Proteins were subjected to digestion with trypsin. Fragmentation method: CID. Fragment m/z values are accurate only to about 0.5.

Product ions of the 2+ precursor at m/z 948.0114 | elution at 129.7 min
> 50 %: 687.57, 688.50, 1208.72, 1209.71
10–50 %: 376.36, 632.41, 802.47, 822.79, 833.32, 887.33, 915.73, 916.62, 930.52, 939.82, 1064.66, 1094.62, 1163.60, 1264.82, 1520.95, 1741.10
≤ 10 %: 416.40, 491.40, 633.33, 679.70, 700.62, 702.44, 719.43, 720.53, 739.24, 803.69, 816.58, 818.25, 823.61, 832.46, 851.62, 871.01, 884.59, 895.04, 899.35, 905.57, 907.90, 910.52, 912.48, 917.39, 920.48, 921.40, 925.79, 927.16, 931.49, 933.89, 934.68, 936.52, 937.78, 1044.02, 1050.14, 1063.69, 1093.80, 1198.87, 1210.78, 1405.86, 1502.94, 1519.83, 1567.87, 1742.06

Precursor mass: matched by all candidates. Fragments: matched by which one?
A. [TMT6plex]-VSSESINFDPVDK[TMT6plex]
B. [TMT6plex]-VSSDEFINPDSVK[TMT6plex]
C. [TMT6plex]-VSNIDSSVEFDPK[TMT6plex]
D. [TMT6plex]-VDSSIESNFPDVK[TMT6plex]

A
Counting the matched b and y ions gives 12 for A, 3 for B, 4 for C and 4 for D.

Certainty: 0.98
Peak annotations:
376.36	y1
416.40	b2
491.40	y2
632.41	b4
687.57	y4
702.44	b5-NH3
719.43	b5
802.47	y5
832.46	b6
1063.69	y7
1093.80	b8
1208.72	b9
1502.94	b12-NH3
1519.83	b12